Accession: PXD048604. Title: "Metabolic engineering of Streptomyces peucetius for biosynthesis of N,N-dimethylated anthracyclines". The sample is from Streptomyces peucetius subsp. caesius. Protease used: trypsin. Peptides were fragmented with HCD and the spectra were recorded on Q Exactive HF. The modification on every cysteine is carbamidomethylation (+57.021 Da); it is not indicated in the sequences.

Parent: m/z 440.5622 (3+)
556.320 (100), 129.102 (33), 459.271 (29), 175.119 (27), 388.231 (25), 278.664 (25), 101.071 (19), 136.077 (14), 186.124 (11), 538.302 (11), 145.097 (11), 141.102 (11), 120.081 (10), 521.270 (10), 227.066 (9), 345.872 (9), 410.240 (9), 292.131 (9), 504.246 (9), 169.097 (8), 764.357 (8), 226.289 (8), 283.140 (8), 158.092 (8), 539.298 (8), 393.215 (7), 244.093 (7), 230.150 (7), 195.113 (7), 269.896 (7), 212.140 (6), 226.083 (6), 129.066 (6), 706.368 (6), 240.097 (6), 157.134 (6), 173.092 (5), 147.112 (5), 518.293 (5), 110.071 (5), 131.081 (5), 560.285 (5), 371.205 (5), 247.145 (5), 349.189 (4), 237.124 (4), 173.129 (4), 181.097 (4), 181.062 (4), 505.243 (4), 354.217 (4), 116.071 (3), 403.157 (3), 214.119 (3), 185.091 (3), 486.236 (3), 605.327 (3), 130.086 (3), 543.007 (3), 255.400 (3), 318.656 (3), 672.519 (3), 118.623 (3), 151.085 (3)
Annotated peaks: {"556.320": "y5", "459.271": "y4", "175.119": "y1", "388.231": "y3", "278.664": "y5(2+)", "101.071": "imm Q", "136.077": "imm Y", "186.124": "int NV-28", "141.102": "int PA-28", "521.270": "b4", "292.131": "int YQ", "504.246": "b4-17", "169.097": "int PA", "764.357": "b6", "283.140": "int PAN", "158.092": "y1-17", "539.298": "y5-17", "393.215": "b3", "244.093": "int QD", "230.150": "b2", "212.140": "b2-18", "371.205": "y3-17", "214.119": "int NV"}
Rank 1: KTYQQDPANVR - 0.99
Elemental formula: C56H90N18O19; Monoisotopic mass: 1318.6630 Da; Precursor mass error: +1.4 ppm; Backbone bonds with an ion: 7 of 10; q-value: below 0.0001; Observed mass: 1318.665 Da